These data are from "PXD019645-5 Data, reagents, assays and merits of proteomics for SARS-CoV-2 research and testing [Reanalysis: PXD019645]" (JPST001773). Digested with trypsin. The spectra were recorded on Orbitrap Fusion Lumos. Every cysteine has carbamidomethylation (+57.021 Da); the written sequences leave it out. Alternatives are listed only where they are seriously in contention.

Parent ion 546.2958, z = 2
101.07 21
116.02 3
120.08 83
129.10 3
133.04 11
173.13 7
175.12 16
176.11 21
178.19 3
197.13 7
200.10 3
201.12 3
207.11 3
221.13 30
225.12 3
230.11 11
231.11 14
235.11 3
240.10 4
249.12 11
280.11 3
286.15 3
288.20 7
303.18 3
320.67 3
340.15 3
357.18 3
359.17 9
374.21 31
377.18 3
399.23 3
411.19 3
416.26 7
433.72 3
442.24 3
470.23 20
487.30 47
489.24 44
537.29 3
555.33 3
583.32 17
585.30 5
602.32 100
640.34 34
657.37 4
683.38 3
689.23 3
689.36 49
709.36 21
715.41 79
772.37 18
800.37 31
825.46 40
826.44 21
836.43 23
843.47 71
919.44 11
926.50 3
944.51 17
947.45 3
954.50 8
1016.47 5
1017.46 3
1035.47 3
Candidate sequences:
1) FTQLDAQLR | 0.99
Chemical formula: C48H78N14O15
Error: -0.1 ppm
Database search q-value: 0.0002
Observed mass: 1090.577 Da
Residues whose order the peaks leave open: none
Peaks accounted for:
  101.07 imm Q
  120.08 imm F
  175.12 y1
  200.10 int AQ
  221.13 a2
  230.11 int TQ
  231.11 b2-H2O
  249.12 b2
  288.20 y2
  359.17 b3-H2O
  377.18 b3
  399.23 y3-NH3
  416.26 y3
  487.30 y4
  537.29 parent-H2O++
  602.32 y5
  715.41 y6
  825.46 y7-H2O
  826.44 y7-NH3
  843.47 y7
  926.50 y8-H2O
  944.51 y8